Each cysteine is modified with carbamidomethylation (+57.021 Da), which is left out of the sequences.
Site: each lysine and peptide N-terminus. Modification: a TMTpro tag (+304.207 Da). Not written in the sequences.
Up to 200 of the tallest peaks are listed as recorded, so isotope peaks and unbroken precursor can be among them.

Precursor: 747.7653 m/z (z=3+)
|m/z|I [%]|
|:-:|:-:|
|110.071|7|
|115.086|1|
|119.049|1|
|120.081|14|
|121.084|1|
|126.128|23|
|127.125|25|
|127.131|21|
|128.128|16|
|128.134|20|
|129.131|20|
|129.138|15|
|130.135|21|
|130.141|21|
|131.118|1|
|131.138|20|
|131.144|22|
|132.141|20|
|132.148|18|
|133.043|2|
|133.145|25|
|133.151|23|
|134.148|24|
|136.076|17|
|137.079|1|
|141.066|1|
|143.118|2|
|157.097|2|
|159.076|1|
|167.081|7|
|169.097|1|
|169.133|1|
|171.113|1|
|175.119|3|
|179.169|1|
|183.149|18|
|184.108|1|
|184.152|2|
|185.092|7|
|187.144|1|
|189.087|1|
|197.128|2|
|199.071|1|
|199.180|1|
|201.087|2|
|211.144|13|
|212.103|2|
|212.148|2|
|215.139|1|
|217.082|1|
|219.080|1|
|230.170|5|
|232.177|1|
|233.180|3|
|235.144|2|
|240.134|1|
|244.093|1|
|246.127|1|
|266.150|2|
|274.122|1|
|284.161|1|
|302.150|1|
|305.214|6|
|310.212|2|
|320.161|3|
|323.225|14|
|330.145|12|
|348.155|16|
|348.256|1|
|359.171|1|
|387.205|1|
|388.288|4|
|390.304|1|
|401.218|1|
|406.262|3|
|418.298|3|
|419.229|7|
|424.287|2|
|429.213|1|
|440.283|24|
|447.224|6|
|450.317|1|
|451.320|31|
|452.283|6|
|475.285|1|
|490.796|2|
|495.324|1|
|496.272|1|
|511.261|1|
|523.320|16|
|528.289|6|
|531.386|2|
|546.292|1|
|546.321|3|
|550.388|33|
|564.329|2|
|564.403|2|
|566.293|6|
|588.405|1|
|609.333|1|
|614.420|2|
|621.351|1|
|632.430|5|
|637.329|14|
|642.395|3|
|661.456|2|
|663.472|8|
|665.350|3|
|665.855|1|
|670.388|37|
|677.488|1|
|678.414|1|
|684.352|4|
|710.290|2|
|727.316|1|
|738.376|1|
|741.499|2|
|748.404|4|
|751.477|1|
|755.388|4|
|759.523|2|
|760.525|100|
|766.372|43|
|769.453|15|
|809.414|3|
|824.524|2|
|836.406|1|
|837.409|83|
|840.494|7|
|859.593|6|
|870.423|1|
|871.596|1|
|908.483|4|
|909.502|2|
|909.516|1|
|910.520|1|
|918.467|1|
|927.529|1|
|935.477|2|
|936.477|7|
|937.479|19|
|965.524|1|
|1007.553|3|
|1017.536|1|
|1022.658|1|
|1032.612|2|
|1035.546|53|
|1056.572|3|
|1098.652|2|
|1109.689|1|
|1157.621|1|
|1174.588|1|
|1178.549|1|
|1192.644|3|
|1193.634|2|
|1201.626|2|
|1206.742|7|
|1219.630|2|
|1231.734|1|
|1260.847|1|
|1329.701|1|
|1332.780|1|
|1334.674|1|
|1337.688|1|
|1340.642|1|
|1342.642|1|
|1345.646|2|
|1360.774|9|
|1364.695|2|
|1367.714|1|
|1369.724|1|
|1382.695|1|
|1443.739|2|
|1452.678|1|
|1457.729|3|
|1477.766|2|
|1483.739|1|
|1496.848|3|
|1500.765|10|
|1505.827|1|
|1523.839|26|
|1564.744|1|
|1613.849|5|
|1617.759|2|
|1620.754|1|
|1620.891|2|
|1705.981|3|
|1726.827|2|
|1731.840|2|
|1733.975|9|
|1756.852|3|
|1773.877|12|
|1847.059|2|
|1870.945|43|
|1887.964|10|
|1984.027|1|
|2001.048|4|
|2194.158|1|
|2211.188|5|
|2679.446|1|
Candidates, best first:
1) TCAEAVVPSYVPIVK (high, 99%)
PTMs: only the fixed ones; Chemical formula: C90[13C]14H171N19[15N]4O28S; Error: +0.2 ppm; Backbone bonds with an ion: 14 of 14; Protein: Oxygen-dependent coproporphyrinogen-III oxidase, mitochondrial (Cpox, Q3B7D0); Organism: Rattus norvegicus; Neutral mass: 2240.274 Da; Order not shown by the fragments: none
Assignments: reporter ion at 126.13 | reporter ion at 127.13 | reporter ion at 127.13 | reporter ion at 128.13 | reporter ion at 128.13 | reporter ion at 129.13 | reporter ion at 129.14 | reporter ion at 130.14 | reporter ion at 130.14 | reporter ion at 131.14 | reporter ion at 131.14 | reporter ion at 132.14 | reporter ion at 132.15 | imm. C(cam) at 133.04 | reporter ion at 133.15 | reporter ion at 133.15 | reporter ion at 134.15 | imm. Y at 136.08 | imm. Y iso1 at 137.08 | internal AV-CO at 143.12 | internal PS-CO at 157.10 | internal PS-H2O at 167.08 | internal VP-CO at 169.13 | internal AV at 171.11 | internal PI-CO at 183.15 | internal PI-CO iso1 at 184.15 | internal PS at 185.09 | internal VP at 197.13 | internal AE at 201.09 | internal PI at 211.14 | internal PI iso1 at 212.15 | internal VPS-H2O at 266.15 | internal VPS at 284.16 | whole tag at 305.21 | internal VPI at 310.21 | internal PSY-H2O at 330.15 | internal PSY at 348.16 | b1 at 406.26 | internal VPSY at 447.22 | y1 at 451.32 | y2 at 550.39 | b2 at 566.29 | a3 at 609.33 | b3 at 637.33 | y3 at 663.47 | a4 at 738.38 | y4 at 760.53 | b4 at 766.37 | a5 at 809.41 | b5 at 837.41 | y5 at 859.59 | a6 at 908.48 | y14-H2O++ at 909.52 | b6-H2O at 918.47 | b6 at 936.48 | a7 at 1007.55 | b7-H2O at 1017.54 | y6 at 1022.66 | b7 at 1035.55 | y7 at 1109.69 | b9-H2O at 1201.63 | y8 at 1206.74 | b9 at 1219.63 | b10-H2O at 1364.70 | b10 at 1382.70

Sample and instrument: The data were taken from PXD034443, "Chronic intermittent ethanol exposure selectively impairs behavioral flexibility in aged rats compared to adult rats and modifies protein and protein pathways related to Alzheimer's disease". Origin (species): Rattus norvegicus. The sample: material: hippocampus; time: young adult (8 weeks old at start); tmt mix: ethanol gavage and water gavage rats; fraction: 8. Proteins were proteolysed with trypsin. Spectrometer: Q Exactive HF.